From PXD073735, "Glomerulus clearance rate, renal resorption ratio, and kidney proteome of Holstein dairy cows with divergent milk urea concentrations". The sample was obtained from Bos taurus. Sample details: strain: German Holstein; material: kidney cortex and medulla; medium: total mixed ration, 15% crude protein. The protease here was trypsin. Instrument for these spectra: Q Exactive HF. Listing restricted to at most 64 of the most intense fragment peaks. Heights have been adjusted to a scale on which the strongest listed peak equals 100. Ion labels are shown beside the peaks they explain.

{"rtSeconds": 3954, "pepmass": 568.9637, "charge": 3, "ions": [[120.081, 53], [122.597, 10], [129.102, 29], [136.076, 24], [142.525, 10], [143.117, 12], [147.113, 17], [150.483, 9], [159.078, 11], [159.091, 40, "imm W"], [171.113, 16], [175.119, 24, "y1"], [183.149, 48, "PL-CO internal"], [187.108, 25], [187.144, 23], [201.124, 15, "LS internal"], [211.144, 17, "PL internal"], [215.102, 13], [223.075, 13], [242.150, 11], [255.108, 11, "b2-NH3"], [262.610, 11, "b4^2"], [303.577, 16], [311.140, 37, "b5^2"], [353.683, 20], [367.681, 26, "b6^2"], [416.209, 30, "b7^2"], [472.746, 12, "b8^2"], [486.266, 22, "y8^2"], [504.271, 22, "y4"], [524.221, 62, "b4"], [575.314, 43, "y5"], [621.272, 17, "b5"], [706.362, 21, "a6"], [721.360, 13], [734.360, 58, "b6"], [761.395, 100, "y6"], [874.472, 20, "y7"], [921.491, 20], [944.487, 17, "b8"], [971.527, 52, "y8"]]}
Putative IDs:
  DRHDPLPLWAELSR, very strong
Modified residues: none | Precursor error: -3.0 ppm | Matched intensity: 67% | Cleavages seen: 8 of 13 | Precursor neutral mass: 1703.869 Da